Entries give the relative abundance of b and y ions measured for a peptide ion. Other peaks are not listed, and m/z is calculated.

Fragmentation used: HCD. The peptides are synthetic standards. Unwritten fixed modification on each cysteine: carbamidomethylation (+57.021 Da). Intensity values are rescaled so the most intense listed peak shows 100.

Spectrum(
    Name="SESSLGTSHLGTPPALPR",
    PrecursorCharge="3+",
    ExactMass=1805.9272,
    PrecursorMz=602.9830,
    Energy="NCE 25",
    msms=[
    (217.0819, 45, "b2"),
    (272.1717, 3, "y2"),
    (277.1765, 2, "y5++"),
    (304.1139, 9, "b3"),
    (325.7029, 37, "y6++"),
    (385.2558, 1, "y3"),
    (391.1460, 3, "b4"),
    (456.2929, 1, "y4"),
    (504.2300, 3, "b5"),
    (529.8089, 2, "y10++"),
    (553.3456, 11, "y5"),
    (561.2515, 1, "b6"),
    (573.3250, 4, "y11++"),
    (579.2753, 1, "b12++"),
    (623.8488, 6, "y12++"),
    (650.3984, 23, "y6"),
    (652.3595, 51, "y13++"),
    (708.9016, 18, "y14++"),
    (751.4461, 3, "y7"),
    (752.4175, 23, "y15++"),
    (795.9335, 100, "y16++"),
    (808.4676, 13, "y8"),
    (860.4548, 1, "y17++"),
    (921.5516, 4, "y9"),
    (1056.4956, 1, "b11"),
    (1157.5433, 8, "b12")
]
)

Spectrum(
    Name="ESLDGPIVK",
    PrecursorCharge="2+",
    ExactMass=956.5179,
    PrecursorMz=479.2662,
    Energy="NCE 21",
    msms=[
    (147.1128, 43, "y1"),
    (217.0819, 11, "b2"),
    (246.1812, 25, "y2"),
    (371.2289, 30, "y7++"),
    (414.7449, 3, "y8++"),
    (445.1929, 2, "b4"),
    (456.3181, 13, "y4"),
    (513.3395, 86, "y5"),
    (628.3665, 100, "y6"),
    (741.4505, 28, "y7"),
    (811.4196, 2, "b8"),
    (828.4825, 6, "y8")
]
)

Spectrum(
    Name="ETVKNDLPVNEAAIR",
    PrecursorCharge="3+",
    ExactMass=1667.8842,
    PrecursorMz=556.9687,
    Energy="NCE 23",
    msms=[
    (175.1190, 3, "y1"),
    (231.0975, 2, "b2"),
    (288.2030, 3, "y2"),
    (337.1850, 8, "y6++"),
    (344.1690, 3, "b6++"),
    (359.2401, 10, "y3"),
    (386.7192, 12, "y7++"),
    (400.7111, 7, "b7++"),
    (430.2773, 27, "y4"),
    (435.2456, 100, "y8++"),
    (449.2375, 24, "b8++"),
    (491.7876, 1, "y9++"),
    (498.7717, 4, "b9++"),
    (555.7931, 2, "b10++"),
    (559.3198, 19, "y5"),
    (620.3144, 6, "b11++"),
    (673.3628, 80, "y6"),
    (687.3308, 18, "b6"),
    (719.9042, 4, "y13++"),
    (772.4312, 18, "y7"),
    (800.4149, 55, "b7"),
    (869.4839, 35, "y8"),
    (996.5360, 5, "b9")
]
)

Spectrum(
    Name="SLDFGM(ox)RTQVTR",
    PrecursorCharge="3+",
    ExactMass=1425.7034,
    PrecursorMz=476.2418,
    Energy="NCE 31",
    msms=[
    (175.1190, 13, "y1"),
    (201.1234, 23, "b2"),
    (276.1666, 3, "y2"),
    (316.1503, 13, "b3"),
    (375.2350, 3, "y3"),
    (454.2426, 3, "y7++"),
    (482.7533, 18, "y8++"),
    (503.2936, 5, "y4"),
    (556.2875, 52, "y9++"),
    (604.3413, 5, "y5"),
    (613.8010, 100, "y10++"),
    (670.3430, 3, "y11++")
]
)